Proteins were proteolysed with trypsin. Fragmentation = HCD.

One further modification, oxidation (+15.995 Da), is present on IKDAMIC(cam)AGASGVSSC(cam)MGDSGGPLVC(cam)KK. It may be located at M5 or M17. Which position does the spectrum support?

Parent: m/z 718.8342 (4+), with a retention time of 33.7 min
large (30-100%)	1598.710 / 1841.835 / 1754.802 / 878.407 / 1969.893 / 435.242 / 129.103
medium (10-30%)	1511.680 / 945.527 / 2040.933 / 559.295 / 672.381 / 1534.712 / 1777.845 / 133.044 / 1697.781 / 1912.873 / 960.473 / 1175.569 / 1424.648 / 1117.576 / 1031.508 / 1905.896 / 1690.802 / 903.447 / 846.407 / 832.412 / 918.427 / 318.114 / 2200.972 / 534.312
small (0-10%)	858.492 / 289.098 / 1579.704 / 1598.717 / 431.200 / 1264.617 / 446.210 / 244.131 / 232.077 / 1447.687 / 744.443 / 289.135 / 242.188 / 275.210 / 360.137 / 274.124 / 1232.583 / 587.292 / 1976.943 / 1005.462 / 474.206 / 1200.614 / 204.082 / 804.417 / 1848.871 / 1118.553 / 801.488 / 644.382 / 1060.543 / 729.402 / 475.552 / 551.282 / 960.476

Supporting ion data: y15+ at 1598.710, y17+ at 1754.802 and y18+ at 1841.835. Fit: M17, not M5. Site = M17; peptide = IKDAMIC(cam)AGASGVSSC(cam)M(ox)GDSGGPLVC(cam)KK.

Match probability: 0.99
Explained peaks:
  275.210 y2+ +KK
  435.242 y3+ +C(cam)
  534.312 y4+ +V
  744.443 y6+ +PL
  858.492 y8+ +GG
  945.527 y9+ +S
  1117.576 y11+ +GD
  1264.617 y12+ +M(ox)
  1424.648 y13+ +C(cam)
  475.552 y13+++
  1511.680 y14+ +S
  1598.710 y15+ +S
  1697.781 y16+ +V
  1754.802 y17+ +G
  1841.835 y18+ +S
  1912.873 y19+ +A
  1969.893 y20+ +G
  2040.933 y21+ +A
  2200.972 y22+ +C(cam)
  242.188 b2+ +IK
  559.295 b5+ +DAM
  672.381 b6+ +I
  832.412 b7+ +C(cam)
  903.447 b8+ +A
  960.473 b9+ +G
  1031.508 b10+ +A
  1118.553 b11+ +S
  1175.569 b12+ +G
  129.103 y1-H2O+
  1200.614 y12-CH4SO+
  1447.687 y14-CH4SO+
  1534.712 y15-CH4SO+
  1690.802 y17-CH4SO+
  1777.845 y18-CH4SO+
  1848.871 y19-CH4SO+
  1905.896 y20-CH4SO+
  1976.943 y21-CH4SO+
  644.382 a6+
  804.417 a7+
  204.082 internal C(cam)A-CO
  232.077 internal C(cam)A
  244.131 internal KD
  274.124 internal IC(cam)
  289.098 internal C(cam)AG
  289.135 internal C(cam)K
  318.114 internal DAM
  360.137 internal C(cam)AGA
  431.200 internal DAMI
  446.210 internal KDAM
  133.044 C(cam) immonium